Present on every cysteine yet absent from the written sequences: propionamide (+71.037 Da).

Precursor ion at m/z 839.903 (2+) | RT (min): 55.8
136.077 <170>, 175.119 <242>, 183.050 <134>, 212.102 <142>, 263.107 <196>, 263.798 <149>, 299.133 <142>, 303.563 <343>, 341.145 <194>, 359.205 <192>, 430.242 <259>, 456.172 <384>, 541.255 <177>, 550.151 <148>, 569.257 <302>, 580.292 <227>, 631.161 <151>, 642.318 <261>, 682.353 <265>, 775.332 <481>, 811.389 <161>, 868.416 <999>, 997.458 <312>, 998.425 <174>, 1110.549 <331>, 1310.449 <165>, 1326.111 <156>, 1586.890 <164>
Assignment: DPQDLLEPEPDAPRS 0.99
PTMs: none
Chemical formula: C71H111N19O28
Theoretical neutral mass: 1677.7846 Da
Bonds covered: 8 of 14
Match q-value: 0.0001
Neutral mass: 1677.791 Da
Peak identities: 868.42 (y8); 456.17 (b4); 1110.55 (y10); 997.46 (y9); 569.26 (b5); 682.35 (b6); 642.32 (y6); 430.24 (y4); 341.15 (b3); 359.21 (y3); 811.39 (b7)

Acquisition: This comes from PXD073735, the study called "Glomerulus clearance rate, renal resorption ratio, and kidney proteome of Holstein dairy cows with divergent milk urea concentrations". Sample species: Bos taurus. Sample details: strain: German Holstein; material: kidney cortex and medulla; medium: total mixed ration, 15% crude protein. Digestion was done with trypsin. Note that the instrument was Q Exactive HF.